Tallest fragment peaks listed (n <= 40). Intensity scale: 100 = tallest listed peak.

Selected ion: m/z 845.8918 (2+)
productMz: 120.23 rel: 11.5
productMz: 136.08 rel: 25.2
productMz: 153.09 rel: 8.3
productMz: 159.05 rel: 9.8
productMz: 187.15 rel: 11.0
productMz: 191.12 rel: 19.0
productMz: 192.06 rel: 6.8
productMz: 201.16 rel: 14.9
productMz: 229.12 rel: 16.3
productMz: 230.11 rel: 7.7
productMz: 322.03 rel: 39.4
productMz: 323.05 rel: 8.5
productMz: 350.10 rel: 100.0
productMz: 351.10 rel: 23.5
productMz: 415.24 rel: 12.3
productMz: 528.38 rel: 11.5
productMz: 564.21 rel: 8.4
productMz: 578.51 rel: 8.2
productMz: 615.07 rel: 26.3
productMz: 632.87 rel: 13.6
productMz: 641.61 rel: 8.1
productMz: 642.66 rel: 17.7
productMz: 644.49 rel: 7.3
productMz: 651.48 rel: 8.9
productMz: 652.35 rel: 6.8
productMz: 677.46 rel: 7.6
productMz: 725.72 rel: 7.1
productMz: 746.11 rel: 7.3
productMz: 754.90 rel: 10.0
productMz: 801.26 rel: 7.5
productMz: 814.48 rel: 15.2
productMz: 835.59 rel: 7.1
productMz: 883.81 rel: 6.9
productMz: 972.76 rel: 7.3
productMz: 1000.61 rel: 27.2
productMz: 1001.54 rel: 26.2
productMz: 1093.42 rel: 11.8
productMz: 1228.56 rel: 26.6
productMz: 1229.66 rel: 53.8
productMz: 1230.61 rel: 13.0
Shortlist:
1) YWIPMWYSPEYR 99%
Modified residues: none
Bonds covered: 6 of 11
Assignments:
ion	m/z
y4	564.21
y5	651.48
y6	814.48
y7	1000.61
y9	1228.56
y9 2+	615.07
b2	350.10
a2	322.03
W immonium	159.05
b2 isotope	351.10

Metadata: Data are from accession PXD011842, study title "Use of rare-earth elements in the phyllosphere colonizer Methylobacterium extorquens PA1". This sample is of Methylorubrum extorquens PA1 origin. The study examines how rare-earth elements such as La3+ regulate methanol dehydrogenases and other proteins in the phyllosphere bacterium Methylobacterium extorquens PA1. Proteomes of bacteria recovered from Arabidopsis thaliana leaves (in planta) were compared with those of bacteria grown on plates, and La3+-regulated proteins were identified in defined media. Conditions of this sample: strain: PA1; material: bacterial cells. Cleavage enzyme: trypsin. Fragmentation by HCD; spectra measured on Orbitrap Fusion. Fragment tolerance: 0.5 m/z.